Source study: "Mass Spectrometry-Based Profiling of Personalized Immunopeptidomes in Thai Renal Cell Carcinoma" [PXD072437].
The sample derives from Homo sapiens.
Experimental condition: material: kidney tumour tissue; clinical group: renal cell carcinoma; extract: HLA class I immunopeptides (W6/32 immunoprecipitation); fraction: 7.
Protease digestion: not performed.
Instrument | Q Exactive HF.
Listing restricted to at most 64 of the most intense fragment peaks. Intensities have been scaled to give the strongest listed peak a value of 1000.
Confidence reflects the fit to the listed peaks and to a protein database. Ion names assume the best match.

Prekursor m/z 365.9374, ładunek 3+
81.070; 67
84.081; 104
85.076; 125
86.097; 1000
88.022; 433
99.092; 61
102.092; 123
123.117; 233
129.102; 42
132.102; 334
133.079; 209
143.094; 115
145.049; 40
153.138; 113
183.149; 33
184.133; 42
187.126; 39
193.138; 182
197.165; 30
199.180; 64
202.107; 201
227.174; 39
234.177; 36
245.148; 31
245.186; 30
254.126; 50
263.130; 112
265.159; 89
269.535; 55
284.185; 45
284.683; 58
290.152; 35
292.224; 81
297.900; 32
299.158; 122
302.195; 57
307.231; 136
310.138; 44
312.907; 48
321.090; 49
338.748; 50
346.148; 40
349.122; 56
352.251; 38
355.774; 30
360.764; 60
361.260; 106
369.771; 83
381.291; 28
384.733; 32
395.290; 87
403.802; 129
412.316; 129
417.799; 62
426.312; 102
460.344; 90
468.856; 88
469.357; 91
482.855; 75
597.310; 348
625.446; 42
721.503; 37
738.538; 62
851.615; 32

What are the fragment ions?
84.081 immonium K-NH3; 86.097 immonium L/I; 132.102 y1; 227.174 y2-H2O; 245.186 y2; 360.764 b6-H2O 2+; 361.260 b6-NH3 2+; 369.771 b6 2+; 417.799 b7-NH3 2+; 426.312 b7 2+; 482.855 b8 2+; 625.446 b5; 721.503 b6-NH3; 738.538 b6; 851.615 b7

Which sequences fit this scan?
KRLVKILLL
Chance of being right: 95%
Other candidates: n/a